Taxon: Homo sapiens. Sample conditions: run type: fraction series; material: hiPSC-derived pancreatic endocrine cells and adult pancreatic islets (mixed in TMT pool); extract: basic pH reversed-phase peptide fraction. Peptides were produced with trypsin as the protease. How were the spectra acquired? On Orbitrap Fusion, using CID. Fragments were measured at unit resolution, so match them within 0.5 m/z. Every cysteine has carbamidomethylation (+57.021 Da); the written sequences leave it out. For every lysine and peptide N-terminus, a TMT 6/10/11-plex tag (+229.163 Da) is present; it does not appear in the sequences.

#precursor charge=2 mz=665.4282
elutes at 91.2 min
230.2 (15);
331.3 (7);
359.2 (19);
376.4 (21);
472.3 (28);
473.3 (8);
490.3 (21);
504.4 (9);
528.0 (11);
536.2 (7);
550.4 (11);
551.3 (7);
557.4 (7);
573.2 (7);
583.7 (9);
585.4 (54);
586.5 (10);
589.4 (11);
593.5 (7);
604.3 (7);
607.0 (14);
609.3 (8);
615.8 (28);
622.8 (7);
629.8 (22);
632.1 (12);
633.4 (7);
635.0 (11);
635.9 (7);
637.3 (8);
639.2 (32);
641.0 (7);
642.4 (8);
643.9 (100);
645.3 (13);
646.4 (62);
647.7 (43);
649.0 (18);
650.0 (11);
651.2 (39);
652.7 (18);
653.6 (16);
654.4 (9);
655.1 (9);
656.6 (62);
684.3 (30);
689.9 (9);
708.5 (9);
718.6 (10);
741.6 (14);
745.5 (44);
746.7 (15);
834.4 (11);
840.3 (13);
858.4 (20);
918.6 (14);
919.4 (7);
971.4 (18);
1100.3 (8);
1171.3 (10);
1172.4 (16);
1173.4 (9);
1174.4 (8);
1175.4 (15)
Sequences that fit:
1. Q[Deamidated]LIVGVNK 90%
2. Q[Deamidated]ILVGVNK 10%
I/L variants: identical fragment masses.
Modifications: deamidation on Q1; Theoretical neutral mass: 1328.8433 Da; Intensity explained: 35%
Ion assignments (best match): 331.3: a1 | 359.2: b1 | 376.4: y1 | 472.3: b2 | 490.3: y2 | 557.4: a3 | 585.4: b3 | 586.5: b3 13C | 589.4: y3 | 646.4: y4 | 656.6: prec-H2O++ | 684.3: b4 | 741.6: b5 | 745.5: y5